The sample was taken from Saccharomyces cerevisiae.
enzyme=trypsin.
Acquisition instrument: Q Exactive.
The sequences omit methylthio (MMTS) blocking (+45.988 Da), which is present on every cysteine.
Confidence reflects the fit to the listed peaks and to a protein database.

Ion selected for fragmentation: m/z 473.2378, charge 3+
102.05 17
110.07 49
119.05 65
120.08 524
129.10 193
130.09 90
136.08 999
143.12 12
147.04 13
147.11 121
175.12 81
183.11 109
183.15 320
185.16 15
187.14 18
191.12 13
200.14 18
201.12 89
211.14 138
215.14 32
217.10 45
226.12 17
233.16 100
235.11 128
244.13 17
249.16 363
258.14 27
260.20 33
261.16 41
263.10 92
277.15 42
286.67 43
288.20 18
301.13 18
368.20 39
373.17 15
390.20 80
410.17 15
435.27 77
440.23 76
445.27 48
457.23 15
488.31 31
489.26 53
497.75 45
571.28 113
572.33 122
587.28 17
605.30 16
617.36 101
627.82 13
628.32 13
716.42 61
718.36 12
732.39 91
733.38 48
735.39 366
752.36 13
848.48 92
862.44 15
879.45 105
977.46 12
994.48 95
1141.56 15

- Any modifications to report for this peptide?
  No.

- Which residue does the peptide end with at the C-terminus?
  Lysine, K.

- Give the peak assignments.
  147.11 is y1 | 390.20 is y3 | 489.26 is y4 | 617.36 is y5 | 732.39 is y6 | 879.45 is y7 | 440.23 is y7 2+ | 994.48 is y8 | 497.75 is y8 2+ | 1141.56 is y9 | 571.28 is y9 2+ | 627.82 is y10 2+ | 277.15 is b2 | 129.10 is y1-H2O | 130.09 is y1-NH3 | 258.14 is y2-H2O | 373.17 is y3-NH3 | 862.44 is y7-NH3 | 977.46 is y8-NH3 | 249.16 is a2 | 233.16 is internal-LF-CO | 235.11 is internal-FD-CO | 244.13 is internal-DK | 261.16 is internal-LF | 263.10 is internal-FD | 410.17 is internal-FDF | 102.05 is immonium E | 120.08 is immonium F | 136.08 is immonium Y | 628.32 is y10 2+ 13C

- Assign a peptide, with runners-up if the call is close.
  YLFDFDKVNEK
Confidence in the match: high, 99%

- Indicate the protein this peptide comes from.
  THO complex subunit HPR1 (HPR1, P17629), residues 590 to 600.

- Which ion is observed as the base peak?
  mz=136.08; ion=immonium Y; description=the immonium ion of tyrosine